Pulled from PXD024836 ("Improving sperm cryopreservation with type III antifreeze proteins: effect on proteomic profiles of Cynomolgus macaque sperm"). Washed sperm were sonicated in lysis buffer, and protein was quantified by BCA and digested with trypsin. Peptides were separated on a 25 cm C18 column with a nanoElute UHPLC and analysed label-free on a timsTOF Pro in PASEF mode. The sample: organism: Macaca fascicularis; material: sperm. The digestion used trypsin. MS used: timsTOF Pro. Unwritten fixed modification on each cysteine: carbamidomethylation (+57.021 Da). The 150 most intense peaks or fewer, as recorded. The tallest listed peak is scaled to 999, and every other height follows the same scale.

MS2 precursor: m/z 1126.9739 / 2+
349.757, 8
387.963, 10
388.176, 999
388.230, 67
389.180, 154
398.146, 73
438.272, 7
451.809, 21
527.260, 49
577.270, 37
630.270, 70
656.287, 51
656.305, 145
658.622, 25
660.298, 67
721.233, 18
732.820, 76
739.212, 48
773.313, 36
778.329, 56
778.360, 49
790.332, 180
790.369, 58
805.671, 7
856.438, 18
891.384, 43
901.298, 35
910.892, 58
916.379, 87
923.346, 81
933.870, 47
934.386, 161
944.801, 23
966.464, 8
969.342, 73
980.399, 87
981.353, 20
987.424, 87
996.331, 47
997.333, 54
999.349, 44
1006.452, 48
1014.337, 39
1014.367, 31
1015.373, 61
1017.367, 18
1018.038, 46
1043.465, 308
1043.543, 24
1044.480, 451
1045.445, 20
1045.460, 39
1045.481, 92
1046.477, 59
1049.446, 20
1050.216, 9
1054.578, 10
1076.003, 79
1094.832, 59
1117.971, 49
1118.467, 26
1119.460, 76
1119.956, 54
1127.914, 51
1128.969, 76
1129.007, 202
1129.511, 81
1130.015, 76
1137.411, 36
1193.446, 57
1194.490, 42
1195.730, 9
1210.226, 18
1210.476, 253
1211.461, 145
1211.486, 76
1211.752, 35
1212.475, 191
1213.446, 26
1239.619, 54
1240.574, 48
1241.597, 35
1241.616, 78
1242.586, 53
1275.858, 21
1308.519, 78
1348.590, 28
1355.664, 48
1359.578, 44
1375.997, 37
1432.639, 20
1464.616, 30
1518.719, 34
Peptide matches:
#1 CWSSDTYNPVPGVMDGVPSAN - 0.60
Peaks accounted for: 388.176 (y_4), 389.180 (y_4 13C), 773.313 (y_8-NH3), 790.332 (y_8), 996.331 (b_8-H2O), 997.333 (b_8-NH3), 1014.367 (b_8), 1043.465 (y_11), 1117.971 (precursor-H2O^2+), 1118.467 (precursor-H2O^2+ 13C), 1193.446 (b_10-NH3), 1210.476 (b_10), 1211.486 (b_10 13C), 1239.619 (y_13)